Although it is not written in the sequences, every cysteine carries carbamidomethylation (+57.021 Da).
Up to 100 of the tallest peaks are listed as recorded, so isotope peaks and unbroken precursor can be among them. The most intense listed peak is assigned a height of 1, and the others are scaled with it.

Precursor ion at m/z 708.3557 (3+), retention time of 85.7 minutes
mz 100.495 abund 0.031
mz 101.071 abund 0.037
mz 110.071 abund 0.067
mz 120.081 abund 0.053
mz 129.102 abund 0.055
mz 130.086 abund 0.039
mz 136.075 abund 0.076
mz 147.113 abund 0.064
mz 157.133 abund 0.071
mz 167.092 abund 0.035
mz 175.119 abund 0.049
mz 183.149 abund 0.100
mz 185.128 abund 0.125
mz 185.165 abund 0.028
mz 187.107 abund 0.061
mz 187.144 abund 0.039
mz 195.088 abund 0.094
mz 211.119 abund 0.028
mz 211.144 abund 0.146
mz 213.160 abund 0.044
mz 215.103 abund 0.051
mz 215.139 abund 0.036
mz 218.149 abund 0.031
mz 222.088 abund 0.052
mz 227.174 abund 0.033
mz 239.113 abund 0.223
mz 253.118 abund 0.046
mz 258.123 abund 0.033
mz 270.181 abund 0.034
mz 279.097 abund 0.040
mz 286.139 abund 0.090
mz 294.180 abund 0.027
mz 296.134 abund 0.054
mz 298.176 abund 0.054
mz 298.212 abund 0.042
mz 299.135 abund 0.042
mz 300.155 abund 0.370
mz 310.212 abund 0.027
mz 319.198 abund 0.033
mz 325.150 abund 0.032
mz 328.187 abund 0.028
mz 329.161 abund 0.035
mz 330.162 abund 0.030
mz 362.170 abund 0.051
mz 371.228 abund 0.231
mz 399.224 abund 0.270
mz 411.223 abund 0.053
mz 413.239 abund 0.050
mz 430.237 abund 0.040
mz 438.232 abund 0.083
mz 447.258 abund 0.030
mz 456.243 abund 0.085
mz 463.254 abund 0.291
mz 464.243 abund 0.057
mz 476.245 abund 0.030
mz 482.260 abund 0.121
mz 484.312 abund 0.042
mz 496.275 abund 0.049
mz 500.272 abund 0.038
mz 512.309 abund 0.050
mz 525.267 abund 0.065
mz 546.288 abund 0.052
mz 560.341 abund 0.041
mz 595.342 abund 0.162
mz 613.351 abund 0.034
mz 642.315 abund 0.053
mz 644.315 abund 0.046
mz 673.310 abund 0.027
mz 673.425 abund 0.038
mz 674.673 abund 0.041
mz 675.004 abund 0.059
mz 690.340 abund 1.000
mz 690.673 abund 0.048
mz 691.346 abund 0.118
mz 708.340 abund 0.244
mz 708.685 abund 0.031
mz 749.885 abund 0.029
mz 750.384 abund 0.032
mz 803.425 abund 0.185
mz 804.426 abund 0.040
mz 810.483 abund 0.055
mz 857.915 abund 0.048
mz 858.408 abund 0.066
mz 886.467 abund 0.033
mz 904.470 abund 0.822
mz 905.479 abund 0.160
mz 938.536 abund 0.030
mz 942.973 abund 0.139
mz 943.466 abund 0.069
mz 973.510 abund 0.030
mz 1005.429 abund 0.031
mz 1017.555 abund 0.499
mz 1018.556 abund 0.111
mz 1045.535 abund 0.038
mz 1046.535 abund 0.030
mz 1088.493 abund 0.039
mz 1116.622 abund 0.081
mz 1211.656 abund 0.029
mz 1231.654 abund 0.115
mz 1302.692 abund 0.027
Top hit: THGLTDGTECLQHLIQTAK - 90%
Chemical formula: C89H147N27O31S; Calculated monoisotopic mass: 2122.0477 Da; Mass error: -1.1 ppm; Cleavages seen: 14 of 18; Order taken from the database: T5-D6, G7-E9, C10-L11
Matched peaks: 101.07 immonium Q | 110.07 immonium H | 129.10 y_1-18 | 130.09 y_1-17 | 147.11 y_1 | 211.12 a_2 | 218.15 y_2 | 239.11 b_2 | 296.13 b_3 | 319.20 y_3 | 430.24 y_4-17 | 447.26 y_4 | 560.34 y_5 | 673.43 y_6 | 674.67 y_18^3+ | 675.00 y_18^3+ iso1 | 749.89 y_13^2+ | 750.38 y_13^2+ iso1 | 810.48 y_7 | 857.92 y_15^2+ | 938.54 y_8 | 942.97 y_17^2+ | 943.47 y_17^2+ iso1 | 1211.66 y_10

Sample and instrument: Protease used: trypsin. MS2 fragmentation method: HCD.